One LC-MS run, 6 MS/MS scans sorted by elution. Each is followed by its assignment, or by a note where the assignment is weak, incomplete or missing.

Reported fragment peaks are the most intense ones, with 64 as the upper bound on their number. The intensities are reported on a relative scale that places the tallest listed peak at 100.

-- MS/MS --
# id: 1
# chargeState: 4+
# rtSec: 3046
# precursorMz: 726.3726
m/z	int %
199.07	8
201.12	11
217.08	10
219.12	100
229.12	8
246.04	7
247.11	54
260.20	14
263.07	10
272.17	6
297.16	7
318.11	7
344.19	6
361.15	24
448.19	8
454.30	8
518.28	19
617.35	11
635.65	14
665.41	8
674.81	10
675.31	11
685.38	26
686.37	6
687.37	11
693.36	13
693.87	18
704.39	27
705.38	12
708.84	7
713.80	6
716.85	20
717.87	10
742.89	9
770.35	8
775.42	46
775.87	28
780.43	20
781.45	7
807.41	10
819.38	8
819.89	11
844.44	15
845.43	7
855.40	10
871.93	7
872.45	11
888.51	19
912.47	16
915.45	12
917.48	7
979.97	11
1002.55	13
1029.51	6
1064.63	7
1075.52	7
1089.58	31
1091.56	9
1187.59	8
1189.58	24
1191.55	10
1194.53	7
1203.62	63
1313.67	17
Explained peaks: 780.43 y7 | 917.48 y8 +H | 685.38 y12(2+) | 742.89 y13(2+) +D | 807.41 y14(2+) +E | 915.45 y16(2+) +SE | 979.97 y17(2+) +E | 1029.51 y18(2+) +V | 844.44 b7 | 871.93 b15(2+)
Candidate: KKTEEVEVESEEDPILEHPPENPVK as its M+1 isotope
Probability correct: 0.90
PTMs: none | Species: Mus musculus

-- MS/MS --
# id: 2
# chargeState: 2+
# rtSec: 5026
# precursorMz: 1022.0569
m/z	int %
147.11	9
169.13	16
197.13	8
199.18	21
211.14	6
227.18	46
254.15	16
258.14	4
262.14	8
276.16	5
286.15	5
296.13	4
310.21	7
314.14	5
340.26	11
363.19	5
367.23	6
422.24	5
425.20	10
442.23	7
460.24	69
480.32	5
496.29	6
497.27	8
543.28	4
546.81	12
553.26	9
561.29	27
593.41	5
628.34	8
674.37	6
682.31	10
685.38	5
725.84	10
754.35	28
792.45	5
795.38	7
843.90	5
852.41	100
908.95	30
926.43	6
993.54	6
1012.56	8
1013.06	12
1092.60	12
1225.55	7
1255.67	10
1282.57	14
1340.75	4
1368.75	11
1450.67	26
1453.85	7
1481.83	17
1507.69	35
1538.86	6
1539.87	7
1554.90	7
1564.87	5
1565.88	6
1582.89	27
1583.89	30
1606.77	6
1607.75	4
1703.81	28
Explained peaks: 147.11 y1 +K | 276.16 y2 +E | 363.19 y3 +S | 460.24 y4 +P | 561.29 y5 +T | 674.37 y6 +I | 286.15 b2 +RE | 496.29 b4 +PL | 993.54 b9 | 497.27 b9(2+) | 1092.60 b10 +V | 546.81 b10(2+) | 1255.67 b11 +Y | 628.34 b11(2+) | 1368.75 b12 +L | 1481.83 b13 +I | 1582.89 b14 +T | 258.14 y2-H2O | 442.23 y4-H2O | 543.28 y5-H2O | 1564.87 b14-H2O | 1554.90 a14 | 1012.56 precursor-H2O(2+) | 1013.06 precursor-NH3(2+) | 296.13 internal-PSE-H2O | 314.14 internal-PSE | 1565.88 b14-H2O isotope | 1583.89 b14 isotope
Candidate: REPLPSLEAVYLITPSEK as its M+1 isotope
Probability correct: 0.40
Competing matches: anything else [0.60]

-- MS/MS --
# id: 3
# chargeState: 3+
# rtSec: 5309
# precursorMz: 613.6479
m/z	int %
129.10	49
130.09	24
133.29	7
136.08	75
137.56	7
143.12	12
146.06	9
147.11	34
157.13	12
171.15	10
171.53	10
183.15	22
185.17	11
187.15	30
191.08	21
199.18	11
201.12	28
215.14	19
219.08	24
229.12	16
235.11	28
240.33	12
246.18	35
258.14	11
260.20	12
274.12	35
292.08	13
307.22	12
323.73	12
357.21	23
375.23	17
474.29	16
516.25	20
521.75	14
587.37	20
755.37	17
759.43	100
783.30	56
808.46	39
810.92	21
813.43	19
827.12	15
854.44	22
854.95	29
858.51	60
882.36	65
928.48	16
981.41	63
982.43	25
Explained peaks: 147.11 y1 +K | 246.18 y2 +V | 375.23 y3 +E | 474.29 y4 +V | 587.37 y5 +L | 759.43 y7 +GD | 858.51 y8 +V | 810.92 y15(2+) | 854.44 y16(2+) +S | 219.08 b2 +MS | 783.30 b7 | 882.36 b8 +V | 129.10 y1-H2O | 130.09 y1-NH3 | 357.21 y3-H2O | 191.08 a2 | 201.12 internal-SI | 229.12 internal-DL | 854.95 y16(2+) isotope
Candidate: MSINAEDVVVGDLVEVK with a sodium ion in place of a proton (+21.982 Da); the site is not settled
Probability correct: 0.90
Species: Mus musculus

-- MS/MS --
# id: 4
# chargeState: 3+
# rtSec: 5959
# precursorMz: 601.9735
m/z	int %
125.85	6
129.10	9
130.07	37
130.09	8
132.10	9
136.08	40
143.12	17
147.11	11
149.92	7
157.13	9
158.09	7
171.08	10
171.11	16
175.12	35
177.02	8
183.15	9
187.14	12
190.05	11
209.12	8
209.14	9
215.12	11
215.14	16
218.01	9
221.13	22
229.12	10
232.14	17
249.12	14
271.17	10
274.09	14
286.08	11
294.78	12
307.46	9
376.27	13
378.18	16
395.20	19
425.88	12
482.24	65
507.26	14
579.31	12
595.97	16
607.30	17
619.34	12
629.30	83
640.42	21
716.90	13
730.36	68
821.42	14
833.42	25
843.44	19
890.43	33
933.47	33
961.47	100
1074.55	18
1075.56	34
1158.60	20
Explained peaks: 175.12 y1 +R | 232.14 y2 +G | 395.20 y3 +Y | 482.24 y4 +S | 629.30 y5 +F | 730.36 y6 +T | 843.44 y7 +L | 607.30 b5 | 890.43 b7 +PW | 961.47 b8 +A | 1074.55 b9 +L | 158.09 y1-NH3 | 215.12 y2-NH3 | 378.18 y3-NH3 | 579.31 b10-H2O(2+) | 933.47 a8 | 595.97 precursor-H2O(3+) | 187.14 internal-LT-CO | 215.14 internal-LT | 221.13 internal-TF-CO | 249.12 internal-TF | 136.08 immonium Y
Candidate: C[+39.9949]PLPRPWALTFSYGR
Probability correct: 0.70
Competing matches: anything else [0.30]

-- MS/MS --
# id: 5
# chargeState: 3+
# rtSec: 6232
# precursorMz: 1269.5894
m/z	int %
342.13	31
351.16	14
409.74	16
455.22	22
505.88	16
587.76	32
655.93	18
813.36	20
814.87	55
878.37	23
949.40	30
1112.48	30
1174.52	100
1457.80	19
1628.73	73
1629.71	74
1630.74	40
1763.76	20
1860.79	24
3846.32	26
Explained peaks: 878.37 y7 | 949.40 y8 +A | 1174.52 y10 +PQ | 587.76 y10(2+) | 1628.73 y14 | 814.87 y14(2+) | 342.13 internal-PED
Candidate: YFLAELLSEPNQTENDALEPEDLPQAAEQDEMR as its M+1 isotope
Probability correct: 0.35
Competing matches: YFLAELLSEPNQTEN[+0.9840]DALEPEDLPQAAEQDEMR [0.10]; YFLAELLSEPN[+0.9840]QTENDALEPEDLPQAAEQDEMR [0.10]; anything else [0.45]

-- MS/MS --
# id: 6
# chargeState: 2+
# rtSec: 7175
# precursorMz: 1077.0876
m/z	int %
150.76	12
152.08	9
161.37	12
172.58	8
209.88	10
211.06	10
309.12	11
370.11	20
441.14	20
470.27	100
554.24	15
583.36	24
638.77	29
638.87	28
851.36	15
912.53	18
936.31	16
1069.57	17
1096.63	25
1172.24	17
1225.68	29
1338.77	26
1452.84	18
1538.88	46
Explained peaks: 470.27 y4 | 583.36 y5 +L | 912.53 y8 +DTI | 1096.63 y10 +AL | 1225.68 y11 +E | 1338.77 y12 +L | 1538.88 y14 +SL
Candidate: EGNASGVSLLEALDTILPPTR
Probability correct: 0.90
PTMs: none | Error: +10.7 ppm | Species: Mus musculus

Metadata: Sample: Mus musculus. The study tests a simple gas-curtain device (NanoBlow) that keeps contaminant ions out of the mass spectrometer inlet during nanoLC-MS. A mouse brain tryptic digest was injected repeatedly at two peptide loads to follow contaminant build-up and peptide identifications over many injections. Sample details: material: brain tryptic digest; dose: 100 ng peptide injected. The peptides result from digestion with trypsin. MS2 spectra: HCD, acquired on Q Exactive.